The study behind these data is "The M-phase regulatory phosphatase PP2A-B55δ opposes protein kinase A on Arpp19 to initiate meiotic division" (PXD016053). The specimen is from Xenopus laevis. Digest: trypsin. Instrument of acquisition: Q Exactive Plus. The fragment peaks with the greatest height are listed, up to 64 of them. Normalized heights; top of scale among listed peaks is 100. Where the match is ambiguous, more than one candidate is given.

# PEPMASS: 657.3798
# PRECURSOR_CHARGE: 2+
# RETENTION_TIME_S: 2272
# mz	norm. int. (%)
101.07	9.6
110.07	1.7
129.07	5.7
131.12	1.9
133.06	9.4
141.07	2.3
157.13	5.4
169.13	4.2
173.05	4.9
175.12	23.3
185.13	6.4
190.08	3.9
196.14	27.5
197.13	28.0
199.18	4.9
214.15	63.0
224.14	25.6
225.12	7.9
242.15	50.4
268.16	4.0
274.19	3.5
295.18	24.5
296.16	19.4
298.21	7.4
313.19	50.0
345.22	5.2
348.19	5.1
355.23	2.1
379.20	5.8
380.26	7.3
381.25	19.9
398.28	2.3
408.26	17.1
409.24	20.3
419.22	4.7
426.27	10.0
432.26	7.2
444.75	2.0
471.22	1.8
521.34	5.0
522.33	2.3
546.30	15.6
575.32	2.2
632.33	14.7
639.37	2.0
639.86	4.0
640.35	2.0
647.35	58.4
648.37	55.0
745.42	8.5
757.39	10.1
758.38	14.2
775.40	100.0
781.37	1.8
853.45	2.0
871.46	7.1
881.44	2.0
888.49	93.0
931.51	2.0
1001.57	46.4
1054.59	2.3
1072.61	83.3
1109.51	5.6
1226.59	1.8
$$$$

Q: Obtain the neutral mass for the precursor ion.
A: The calculation (m/z − 1.00728) × 2 returns 1312.745 Da.

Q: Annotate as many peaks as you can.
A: 175.12: y1 | 274.19: y2 | 345.22: y3 | 432.26: y4 | 546.30: y5 | 647.35: y6 | 775.40: y7 | 888.49: y8 | 444.75: y8^2 | 1001.57: y9 | 1072.61: y10 | 242.15: b2 | 313.19: b3 | 426.27: b4 | 757.39: y7-H2O | 758.38: y7-NH3 | 379.20: y7-H2O^2 | 871.46: y8-NH3 | 1054.59: y10-H2O | 224.14: b2-H2O | 225.12: b2-NH3 | 295.18: b3-H2O | 296.16: b3-NH3 | 408.26: b4-H2O | 409.24: b4-NH3 | 521.34: b5-H2O | 522.33: b5-NH3 | 101.07: a1 | 214.15: a2 | 398.28: a4 | 648.37: p-H2O^2 | 157.13: int(LA-CO) | 185.13: int(LA) | 298.21: int(LAL) | 355.23: int(LLQ)

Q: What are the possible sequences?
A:
1) QLALLQTNSAVR (99%)

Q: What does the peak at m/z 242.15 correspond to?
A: The signal at m/z 242.15 is annotated b2: the first 2 residues (QL), charge 1+.